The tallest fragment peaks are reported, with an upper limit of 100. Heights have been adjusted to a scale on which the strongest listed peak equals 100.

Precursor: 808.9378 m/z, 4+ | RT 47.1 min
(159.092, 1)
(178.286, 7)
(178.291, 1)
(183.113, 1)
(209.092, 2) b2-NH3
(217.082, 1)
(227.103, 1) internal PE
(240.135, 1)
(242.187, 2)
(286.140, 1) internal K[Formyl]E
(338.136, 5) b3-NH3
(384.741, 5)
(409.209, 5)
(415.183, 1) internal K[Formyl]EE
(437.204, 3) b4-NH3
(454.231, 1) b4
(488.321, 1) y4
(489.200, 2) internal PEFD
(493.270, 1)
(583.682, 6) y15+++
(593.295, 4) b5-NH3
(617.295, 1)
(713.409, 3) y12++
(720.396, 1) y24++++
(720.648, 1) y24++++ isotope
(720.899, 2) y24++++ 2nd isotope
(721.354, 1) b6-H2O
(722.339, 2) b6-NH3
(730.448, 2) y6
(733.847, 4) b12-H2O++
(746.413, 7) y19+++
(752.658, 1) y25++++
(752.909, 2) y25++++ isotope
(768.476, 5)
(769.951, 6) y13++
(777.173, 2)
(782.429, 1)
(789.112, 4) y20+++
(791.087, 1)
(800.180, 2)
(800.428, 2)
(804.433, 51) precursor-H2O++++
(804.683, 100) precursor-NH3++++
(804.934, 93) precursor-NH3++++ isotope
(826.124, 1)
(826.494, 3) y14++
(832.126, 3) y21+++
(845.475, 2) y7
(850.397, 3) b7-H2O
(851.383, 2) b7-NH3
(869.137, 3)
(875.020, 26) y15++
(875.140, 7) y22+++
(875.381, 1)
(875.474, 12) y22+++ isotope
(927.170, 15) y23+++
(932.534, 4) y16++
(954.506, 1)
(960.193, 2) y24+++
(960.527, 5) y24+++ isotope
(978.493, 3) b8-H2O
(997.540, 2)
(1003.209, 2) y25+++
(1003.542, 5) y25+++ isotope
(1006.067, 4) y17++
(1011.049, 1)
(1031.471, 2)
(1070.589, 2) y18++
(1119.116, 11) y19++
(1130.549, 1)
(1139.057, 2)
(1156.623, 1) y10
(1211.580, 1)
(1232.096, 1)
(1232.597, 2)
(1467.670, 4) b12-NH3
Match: QPEVK[Formyl]EEKPEFDPILLRPVDDLELTVR
Confidence: 90%
Formula: C145H234N36O47
Bond coverage: 18 of 26
Organism: Escherichia coli
Stretches of unproven order: Q1-P2, L16-R17, P18-D20, L22-E23, L24-R27

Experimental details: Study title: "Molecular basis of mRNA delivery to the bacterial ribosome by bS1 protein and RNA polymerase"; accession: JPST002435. The sample derives from Escherichia coli. Conditions of this sample: fraction: peptide SEC fraction 6. Enzymatic digestion was performed using trypsin. Precursors were fragmented using HCD; instrument: Orbitrap Fusion Lumos.